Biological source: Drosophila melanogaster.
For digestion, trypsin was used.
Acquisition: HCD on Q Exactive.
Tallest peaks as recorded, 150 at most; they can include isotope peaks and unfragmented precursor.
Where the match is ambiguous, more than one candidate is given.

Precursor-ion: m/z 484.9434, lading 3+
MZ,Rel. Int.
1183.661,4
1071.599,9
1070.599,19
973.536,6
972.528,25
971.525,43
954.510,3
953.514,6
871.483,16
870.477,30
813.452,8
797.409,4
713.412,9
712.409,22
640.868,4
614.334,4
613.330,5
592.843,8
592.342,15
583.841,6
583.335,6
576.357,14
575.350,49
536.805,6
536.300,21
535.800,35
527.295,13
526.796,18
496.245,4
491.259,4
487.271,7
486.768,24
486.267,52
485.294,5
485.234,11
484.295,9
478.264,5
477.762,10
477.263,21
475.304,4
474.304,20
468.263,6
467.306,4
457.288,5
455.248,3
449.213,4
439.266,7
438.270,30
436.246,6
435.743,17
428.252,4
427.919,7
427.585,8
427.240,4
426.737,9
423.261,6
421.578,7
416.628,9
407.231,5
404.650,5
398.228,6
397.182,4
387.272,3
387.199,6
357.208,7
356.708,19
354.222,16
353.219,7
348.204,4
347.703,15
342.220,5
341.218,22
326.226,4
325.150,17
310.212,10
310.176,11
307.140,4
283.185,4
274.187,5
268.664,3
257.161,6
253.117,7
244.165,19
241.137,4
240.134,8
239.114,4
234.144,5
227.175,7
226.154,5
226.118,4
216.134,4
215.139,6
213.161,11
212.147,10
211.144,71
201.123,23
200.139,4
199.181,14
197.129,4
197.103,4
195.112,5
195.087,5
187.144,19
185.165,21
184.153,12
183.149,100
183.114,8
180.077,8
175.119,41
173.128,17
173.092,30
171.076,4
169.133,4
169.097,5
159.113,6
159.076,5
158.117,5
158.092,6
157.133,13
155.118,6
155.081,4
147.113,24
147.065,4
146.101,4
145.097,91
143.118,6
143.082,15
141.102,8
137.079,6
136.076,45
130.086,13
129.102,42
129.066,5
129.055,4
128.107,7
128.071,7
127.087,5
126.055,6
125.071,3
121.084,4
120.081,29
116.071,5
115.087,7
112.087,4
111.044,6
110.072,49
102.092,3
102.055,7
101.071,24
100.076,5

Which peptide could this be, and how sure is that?
1) TAPLVTGTHTSLVR, very high, 99%

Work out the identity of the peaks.
a(2): 145.097
y(5): 575.350
immonium H: 110.072
y(9): 971.525
y(1): 175.119
y(10)++: 535.800
b(2): 173.092
y(8): 870.477
y(9) M+1: 972.528
y(6): 712.409
y(10)++ M+1: 536.300
y(9)-H2O++: 477.263
y(4): 474.304
y(6)++: 356.708
y(10): 1070.599
y(10)-H2O++: 526.796
y(8)++: 435.743
y(8) M+1: 871.483
y(11)++: 592.342
y(6)-H2O++: 347.703
y(5) M+1: 576.357
y(10)-H2O++ M+1: 527.295
y(9)-H2O++ M+1: 477.762
internal PLV: 310.212
y(10) M+1: 1071.599
y(6) M+1: 713.412
y(8)-H2O++: 426.737
y(11)++ M+1: 592.843
y(7): 813.452
y(12)+++: 427.585
y(6)++ M+1: 357.208
y(12)+++ M+1: 427.919
y(7)-H2O++: 398.228
y(10)++ M+2: 536.805
y(9) M+2: 973.536
y(9)-H2O: 953.514
y(2)-NH3: 257.161
y(1)-NH3: 158.092
y(8)++ M+1: 436.246
y(7)++: 407.231
y(2): 274.187
y(9)-H2O++ M+2: 478.264
y(12)+++ M+2: 428.252
y(6)-H2O++ M+1: 348.204
immonium R-NH3: 112.087
y(4) M+1: 475.304
internal TGTH: 397.182
y(8)-H2O++ M+1: 427.240
a(2) M+1: 146.101
b(2)-H2O: 155.081
y(12)++: 640.868
y(9)-H2O M+1: 954.510
y(3): 387.272